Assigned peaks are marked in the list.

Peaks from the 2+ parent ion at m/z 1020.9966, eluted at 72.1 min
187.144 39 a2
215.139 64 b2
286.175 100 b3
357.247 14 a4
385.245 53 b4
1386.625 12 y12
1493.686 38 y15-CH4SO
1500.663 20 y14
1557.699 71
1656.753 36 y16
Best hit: TIAVVGGGDSAM(+15.99)EEATFLTR
Assignment confidence: 0.90
Modifications: oxidation on M12 | Calculated monoisotopic mass: 2039.9834 Da | Intensity explained: 84%

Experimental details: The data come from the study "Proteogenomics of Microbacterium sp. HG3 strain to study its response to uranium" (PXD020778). In terms of species, the sample is from Microbacterium sp. Sample details: strain: HG3. Protease: trypsin. Instrument | Q Exactive HF.